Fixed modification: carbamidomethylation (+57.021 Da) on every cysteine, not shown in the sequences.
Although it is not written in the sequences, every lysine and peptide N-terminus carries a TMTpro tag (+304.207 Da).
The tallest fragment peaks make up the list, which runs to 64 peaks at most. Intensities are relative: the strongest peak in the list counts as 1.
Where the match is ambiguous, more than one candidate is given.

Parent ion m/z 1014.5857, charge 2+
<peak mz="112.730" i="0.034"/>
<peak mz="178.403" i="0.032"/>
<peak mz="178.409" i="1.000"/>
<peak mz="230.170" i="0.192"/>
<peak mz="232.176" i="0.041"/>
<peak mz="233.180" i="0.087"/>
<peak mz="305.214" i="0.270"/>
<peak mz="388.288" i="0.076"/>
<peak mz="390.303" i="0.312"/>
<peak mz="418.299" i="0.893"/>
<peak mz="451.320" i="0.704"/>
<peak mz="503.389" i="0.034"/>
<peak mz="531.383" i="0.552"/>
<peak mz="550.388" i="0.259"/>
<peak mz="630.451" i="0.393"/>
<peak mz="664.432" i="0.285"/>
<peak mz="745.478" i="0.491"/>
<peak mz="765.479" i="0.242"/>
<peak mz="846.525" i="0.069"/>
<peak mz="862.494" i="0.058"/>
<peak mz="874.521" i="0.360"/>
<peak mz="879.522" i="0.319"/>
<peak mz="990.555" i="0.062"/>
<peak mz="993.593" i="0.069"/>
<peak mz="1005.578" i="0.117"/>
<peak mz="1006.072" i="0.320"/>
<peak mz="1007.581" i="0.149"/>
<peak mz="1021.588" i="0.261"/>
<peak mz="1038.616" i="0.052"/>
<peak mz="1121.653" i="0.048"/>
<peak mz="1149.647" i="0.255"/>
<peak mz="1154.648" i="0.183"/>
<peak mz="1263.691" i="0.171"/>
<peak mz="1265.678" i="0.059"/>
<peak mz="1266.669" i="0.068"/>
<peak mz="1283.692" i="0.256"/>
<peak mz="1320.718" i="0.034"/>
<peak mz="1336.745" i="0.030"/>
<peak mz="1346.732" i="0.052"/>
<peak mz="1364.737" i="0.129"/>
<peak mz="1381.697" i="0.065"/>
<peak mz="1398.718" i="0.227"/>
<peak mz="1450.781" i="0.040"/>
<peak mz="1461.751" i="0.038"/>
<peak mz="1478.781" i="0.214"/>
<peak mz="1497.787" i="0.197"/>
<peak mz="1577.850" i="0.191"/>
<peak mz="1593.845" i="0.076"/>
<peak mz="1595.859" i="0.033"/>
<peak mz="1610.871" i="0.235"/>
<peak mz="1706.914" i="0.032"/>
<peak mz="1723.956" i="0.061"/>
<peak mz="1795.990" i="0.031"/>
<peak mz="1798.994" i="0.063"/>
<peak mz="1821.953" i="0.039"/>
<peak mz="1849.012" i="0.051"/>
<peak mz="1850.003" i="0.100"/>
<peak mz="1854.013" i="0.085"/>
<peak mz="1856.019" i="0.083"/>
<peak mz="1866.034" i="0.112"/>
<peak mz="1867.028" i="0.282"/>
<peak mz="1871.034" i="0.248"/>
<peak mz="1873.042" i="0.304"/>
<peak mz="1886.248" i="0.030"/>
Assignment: IIVDEFQNTNVK, 99%
Molecular formula: C79[13C]14H152N18[15N]4O27 | Calculated monoisotopic mass: 2027.1548 Da | Precursor mass error: +1.0 ppm | Explained intensity: 74% | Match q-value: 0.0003 | Protein's organism: Homo sapiens | Observed mass: 2027.157 Da | Order taken from the database: none
Peak assignments: {"b1": 418.30, "y1": 451.32, "b2": 531.38, "b4": 745.48, "b3": 630.45, "b5": 874.52, "prec-NH3 2+": 1006.07, "y5": 879.52, "a1": 390.30, "y3": 664.43, "whole tag": 305.21, "b6": 1021.59, "y2": 550.39, "y8": 1283.69, "b7": 1149.65, "y4": 765.48, "y11": 1610.87, "y9": 1398.72, "b10": 1478.78, "y10": 1497.79, "b11": 1577.85, "y7": 1154.65, "b8": 1263.69, "y6": 1007.58, "b9": 1364.74, "prec-H2O 2+": 1005.58, "y11-NH3": 1593.85, "a5": 846.53, "a6": 993.59, "y8-NH3": 1266.67, "y9-NH3": 1381.70, "y6-NH3": 990.56, "y8-H2O": 1265.68, "y5-NH3": 862.49, "b9-H2O": 1346.73, "a7": 1121.65, "a10": 1450.78, "b10-NH3": 1461.75, "a2": 503.39, "a9": 1336.75}

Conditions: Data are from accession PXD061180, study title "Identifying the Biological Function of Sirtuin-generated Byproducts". The sample analysed here came from Homo sapiens. Protein digestion was performed with trypsin. The mass spectrometer used was Orbitrap Fusion Lumos, with HCD as the fragmentation method.